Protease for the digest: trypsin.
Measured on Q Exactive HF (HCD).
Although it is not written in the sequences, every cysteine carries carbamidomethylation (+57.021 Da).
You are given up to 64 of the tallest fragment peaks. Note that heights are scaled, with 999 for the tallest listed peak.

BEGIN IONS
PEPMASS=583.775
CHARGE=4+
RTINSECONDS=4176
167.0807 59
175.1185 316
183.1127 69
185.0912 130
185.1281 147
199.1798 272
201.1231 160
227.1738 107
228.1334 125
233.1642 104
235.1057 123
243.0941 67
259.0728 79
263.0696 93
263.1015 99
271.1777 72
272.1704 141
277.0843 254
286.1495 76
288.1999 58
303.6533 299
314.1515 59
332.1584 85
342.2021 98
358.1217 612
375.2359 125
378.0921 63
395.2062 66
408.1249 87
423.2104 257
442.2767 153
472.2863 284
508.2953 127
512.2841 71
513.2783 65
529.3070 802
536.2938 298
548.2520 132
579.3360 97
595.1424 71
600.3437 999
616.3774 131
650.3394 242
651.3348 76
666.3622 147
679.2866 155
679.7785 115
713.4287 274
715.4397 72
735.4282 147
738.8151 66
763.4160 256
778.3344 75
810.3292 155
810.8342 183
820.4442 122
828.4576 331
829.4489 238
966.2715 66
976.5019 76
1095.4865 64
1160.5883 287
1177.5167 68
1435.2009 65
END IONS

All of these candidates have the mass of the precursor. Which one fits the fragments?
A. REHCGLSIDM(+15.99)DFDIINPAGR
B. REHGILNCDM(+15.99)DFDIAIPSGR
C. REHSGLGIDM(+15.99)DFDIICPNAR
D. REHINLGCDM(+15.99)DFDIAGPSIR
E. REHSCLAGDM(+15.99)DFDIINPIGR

It is D, REHINLGCDM(+15.99)DFDIAGPSIR. Count the b and y ions that match: 3 for A, 12 for B, 3 for C, 18 for D and 4 for E.

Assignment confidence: 0.99
Fragment assignments:
mz,ion
175.1185,y1
288.1999,y2
375.2359,y3
472.2863,y4
529.3070,y5
600.3437,y6
713.4287,y7
828.4576,y8
286.1495,b2
423.2104,b3
536.2938,b4
650.3394,b5
763.4160,b6
820.4442,b7
1095.4865,b9
548.2520,b9^2+
679.2866,b11^2+
810.3292,b13^2+
271.1777,y2-17
228.1334,y4-17^2+
512.2841,y5-17
508.2953,a4
735.4282,a6
167.0807,int. PS-18
183.1127,int. SI-18
185.0912,int. PS
185.1281,int. IA
201.1231,int. SI
235.1057,int. DF-28
263.0696,int. DM(+15.99)
263.1015,int. DF
810.8342,b13^2+ M+1